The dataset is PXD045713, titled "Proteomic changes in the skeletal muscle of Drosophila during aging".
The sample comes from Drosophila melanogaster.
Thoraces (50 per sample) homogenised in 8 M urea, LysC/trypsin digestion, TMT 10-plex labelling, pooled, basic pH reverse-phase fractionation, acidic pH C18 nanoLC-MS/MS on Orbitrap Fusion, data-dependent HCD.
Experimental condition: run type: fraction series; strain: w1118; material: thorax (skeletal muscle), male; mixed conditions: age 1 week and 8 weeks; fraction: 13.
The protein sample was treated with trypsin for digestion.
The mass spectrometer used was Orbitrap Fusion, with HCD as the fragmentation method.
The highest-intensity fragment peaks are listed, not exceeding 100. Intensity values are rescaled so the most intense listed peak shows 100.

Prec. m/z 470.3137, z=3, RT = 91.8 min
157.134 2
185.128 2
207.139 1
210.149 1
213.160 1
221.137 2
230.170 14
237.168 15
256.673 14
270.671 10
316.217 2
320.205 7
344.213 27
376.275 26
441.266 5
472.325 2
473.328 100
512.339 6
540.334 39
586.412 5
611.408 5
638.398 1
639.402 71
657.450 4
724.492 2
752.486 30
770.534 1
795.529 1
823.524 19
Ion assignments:
157.134,internal LA-CO
185.128,internal LA
213.160,internal VL
230.170,tag ion
237.168,y(2)^2
316.217,a(1)
344.213,b(1)
376.275,y(1)
441.266,b(2)
473.328,y(2)
512.339,a(3)
540.334,b(3)
586.412,y(3)
611.408,a(4)
639.402,b(4)
657.450,y(4)
724.492,a(5)
752.486,b(5)
770.534,y(5)
795.529,a(6)
823.524,b(6)
First choice: [+229.1629]-NPVVLALPK[+229.1629], probability 99%
Molecular formula: C61[13C]8H119N13[15N]2O15; Monoisotopic mass: 1407.9219 Da; Precursor mass error: -1.9 ppm; Bonds covered: 8 of 8; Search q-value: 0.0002; Protein's organism: Drosophila melanogaster; Observed mass: 1407.919 Da; Residues the ladder does not order: none